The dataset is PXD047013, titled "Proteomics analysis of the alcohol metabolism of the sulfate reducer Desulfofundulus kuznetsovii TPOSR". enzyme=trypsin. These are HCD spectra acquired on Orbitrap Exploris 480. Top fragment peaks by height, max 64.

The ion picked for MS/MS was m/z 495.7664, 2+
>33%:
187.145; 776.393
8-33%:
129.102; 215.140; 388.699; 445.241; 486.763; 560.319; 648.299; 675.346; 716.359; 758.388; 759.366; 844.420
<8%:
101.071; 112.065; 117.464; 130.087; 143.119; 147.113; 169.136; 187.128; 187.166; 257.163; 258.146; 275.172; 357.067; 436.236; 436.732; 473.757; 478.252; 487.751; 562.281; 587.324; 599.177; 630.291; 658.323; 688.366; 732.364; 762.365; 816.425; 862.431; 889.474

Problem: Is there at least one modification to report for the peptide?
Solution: No, nothing to report.

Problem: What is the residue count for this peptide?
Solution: Length: 8 residues.

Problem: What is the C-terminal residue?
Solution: Lysine, written K.

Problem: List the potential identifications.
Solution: TLTDREQK, 99%

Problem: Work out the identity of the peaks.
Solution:
ion	m/z
imm(Q)	101.071
y1-H2O+	129.102
y1-NH3+	130.087
y1+	147.113
a2+	187.145
b2+	215.140
y2-H2O+	257.163
y2-NH3+	258.146
y2+	275.172
y6++	388.699
y7-H2O++	436.236
y7-NH3++	436.732
y7++	445.241
prec-H2O++	486.763
y4+	560.319
b5+	587.324
y5-NH3+	658.323
y5+	675.346
a6+	688.366
b6+	716.359
y6-H2O+	758.388
y6-NH3+	759.366
y6+	776.393
a7+	816.425
b7+	844.420
y7+	889.474

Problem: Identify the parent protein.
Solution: RNA polymerase sigma factor SigA (rpoD, A0A6N7INM8, Desulfofundulus thermobenzoicus), residues 301 to 308; it is shared, with other genes numbering 1.

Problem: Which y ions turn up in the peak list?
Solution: y1, y2, y4, y5, y6 and y7.

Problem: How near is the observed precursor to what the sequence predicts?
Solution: Error +4.1 ppm vs. calculated m/z 495.7644.

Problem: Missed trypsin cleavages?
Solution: 1 skipped, after R5.